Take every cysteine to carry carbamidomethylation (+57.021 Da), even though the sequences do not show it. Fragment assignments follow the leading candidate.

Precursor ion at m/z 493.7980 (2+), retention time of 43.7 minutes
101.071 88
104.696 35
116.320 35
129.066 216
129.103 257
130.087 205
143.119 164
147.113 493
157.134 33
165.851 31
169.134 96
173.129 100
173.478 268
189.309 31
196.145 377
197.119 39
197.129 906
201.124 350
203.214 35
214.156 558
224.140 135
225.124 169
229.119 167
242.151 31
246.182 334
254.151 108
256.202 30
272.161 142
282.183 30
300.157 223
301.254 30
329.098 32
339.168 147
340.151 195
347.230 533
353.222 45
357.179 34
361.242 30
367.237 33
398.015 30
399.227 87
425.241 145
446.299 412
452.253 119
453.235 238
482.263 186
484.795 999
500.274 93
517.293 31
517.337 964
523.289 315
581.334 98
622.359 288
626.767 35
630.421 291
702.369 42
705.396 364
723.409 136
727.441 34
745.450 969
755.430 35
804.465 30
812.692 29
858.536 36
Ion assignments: 147.113: y1 +K, 246.182: y2 +V, 347.230: y3 +T, 446.299: y4 +V, 517.337: y5 +A, 630.421: y6 +L, 745.450: y7 +D, 858.536: y8 +I, 242.151: b2 +QI, 357.179: b3 +D, 129.103: y1-H2O, 130.087: y1-NH3, 727.441: y7-H2O, 224.140: b2-H2O, 225.124: b2-NH3, 339.168: b3-H2O, 340.151: b3-NH3, 452.253: b4-H2O, 453.235: b4-NH3, 523.289: b5-H2O, 622.359: b6-H2O, 723.409: b7-H2O, 101.071: a1, 214.156: a2, 484.795: parent-H2O²⁺, 173.129: VT-CO internal, 201.124: VT internal, 229.119: ID internal, 254.151: AVT-H2O internal, 272.161: AVT internal, 300.157: DLA internal, 399.227: DLAV internal
Top candidate: QIDLAVTVK, probability 99%
Chemical formula: C44H79N11O14
Theoretical neutral mass: 985.5808 Da
Matched intensity: 72%
Bond coverage: 8 of 8
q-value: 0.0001
Species: Nitratidesulfovibrio vulgaris

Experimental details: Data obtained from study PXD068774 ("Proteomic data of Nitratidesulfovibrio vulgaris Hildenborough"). Species sampled: Nitratidesulfovibrio vulgaris str. Hildenborough. Sample details: strain: Hildenborough DSM 644; material: whole cell pellet; treatment: no sulfamethoxazole; dose: 0 µM; medium: hydrogen, acetate, sulfate; time: day 31, late stationary phase; extract: tryptic digest of crude extract. The sample was digested using trypsin. Instrument: Orbitrap Fusion; fragmentation: HCD.